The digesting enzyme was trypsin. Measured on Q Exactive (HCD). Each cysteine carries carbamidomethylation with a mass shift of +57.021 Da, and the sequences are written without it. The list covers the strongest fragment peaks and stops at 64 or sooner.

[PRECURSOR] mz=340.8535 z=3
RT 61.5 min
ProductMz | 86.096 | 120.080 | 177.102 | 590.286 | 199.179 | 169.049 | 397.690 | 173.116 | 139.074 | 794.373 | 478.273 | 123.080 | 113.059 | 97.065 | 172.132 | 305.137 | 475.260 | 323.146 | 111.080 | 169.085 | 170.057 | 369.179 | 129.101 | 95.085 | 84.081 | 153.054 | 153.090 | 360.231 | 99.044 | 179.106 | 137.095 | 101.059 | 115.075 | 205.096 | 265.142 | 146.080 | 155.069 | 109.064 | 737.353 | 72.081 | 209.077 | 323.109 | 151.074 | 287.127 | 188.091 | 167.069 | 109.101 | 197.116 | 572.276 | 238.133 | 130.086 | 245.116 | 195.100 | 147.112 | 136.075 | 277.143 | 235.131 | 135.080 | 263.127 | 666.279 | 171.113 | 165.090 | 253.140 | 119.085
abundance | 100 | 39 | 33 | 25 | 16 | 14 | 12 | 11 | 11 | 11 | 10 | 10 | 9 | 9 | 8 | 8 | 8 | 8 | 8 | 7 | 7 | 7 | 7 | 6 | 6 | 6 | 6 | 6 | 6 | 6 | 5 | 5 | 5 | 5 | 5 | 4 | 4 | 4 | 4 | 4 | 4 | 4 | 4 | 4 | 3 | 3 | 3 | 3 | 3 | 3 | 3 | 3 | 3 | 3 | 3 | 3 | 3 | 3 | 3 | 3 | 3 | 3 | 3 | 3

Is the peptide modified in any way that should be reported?
No, nothing to report.

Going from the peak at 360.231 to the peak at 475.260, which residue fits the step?
The two peaks differ by 115.029; this matches aspartate (D), residue mass 115.027.

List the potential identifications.
LLGFDDRGK
Confidence: 99%

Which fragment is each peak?
86.096 [imm L/I]; 120.080 [imm F]; 177.102 [internal GF-CO]; 590.286 [y5]; 199.179 [a2]; 397.690 [y7++]; 794.373 [y7]; 475.260 [y4]; 369.179 [y6++]; 129.101 [y1-H2O]; 84.081 [imm K-NH3]; 360.231 [y3]; 205.096 [internal GF]; 737.353 [y6]; 572.276 [y5-H2O]; 238.133 [y4++]; 130.086 [y1-NH3]; 147.112 [y1]; 171.113 [internal LG]

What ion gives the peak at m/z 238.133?
It is y4++ at m/z 238.133: the last 4 residues (DRGK), charge 2+.

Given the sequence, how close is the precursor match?
The m/z calculates to 340.8539, so the error is -1.3 ppm.

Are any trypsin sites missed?
The count is 1, after R7.

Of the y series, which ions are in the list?
y1, y3, y4, y5, y6 and y7.